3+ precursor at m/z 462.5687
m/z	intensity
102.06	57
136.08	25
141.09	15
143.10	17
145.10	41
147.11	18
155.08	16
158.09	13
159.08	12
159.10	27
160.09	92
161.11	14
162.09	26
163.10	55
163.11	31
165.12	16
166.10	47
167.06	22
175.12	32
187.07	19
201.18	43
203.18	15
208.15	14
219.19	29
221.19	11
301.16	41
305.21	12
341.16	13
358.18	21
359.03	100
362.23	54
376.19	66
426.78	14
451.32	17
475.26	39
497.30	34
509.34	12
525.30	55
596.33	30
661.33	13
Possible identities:
- (itraq8)-GYAEGEVGSGR (near certain, 99%)
Theoretical neutral mass: 1384.6890 Da | Intensity explained: 50% | Bond coverage: 8 of 10 | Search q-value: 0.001 | Source protein: Chloroplastic outer envelope membrane protein homolog (MAE_39210, B0JQ19) | Order not fixed by the main ion series: G5-E6, S9-G10
Assignments: 102.06 (imm. E), 136.08 (imm. Y), 158.09 (y1-NH3), 159.08 (internal EG-CO), 160.09 (y3(2+)), 175.12 (y1), 187.07 (internal EG), 301.16 (y3-H2O), 305.21 (tag ion), 358.18 (y4-H2O), 362.23 (b1), 376.19 (y4), 475.26 (y5), 497.30 (a2), 525.30 (b2), 596.33 (b3), 661.33 (y7)

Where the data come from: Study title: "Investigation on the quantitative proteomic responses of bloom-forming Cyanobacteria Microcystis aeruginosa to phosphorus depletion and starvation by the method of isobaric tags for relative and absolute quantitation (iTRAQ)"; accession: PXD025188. Material from Microcystis aeruginosa was analysed. Sample details: strain: FACHB-905; material: cells; medium: BG-11 with varied phosphorus; time: 7 days; mixed conditions: phosphorus 5.4 mg/L (2 replicates), 0.054 mg/L (3 replicates), 0 mg/L (3 replicates); fraction: SCX fraction 6. Digest: trypsin. Fragment spectra were generated by HCD and measured on Q Exactive HF.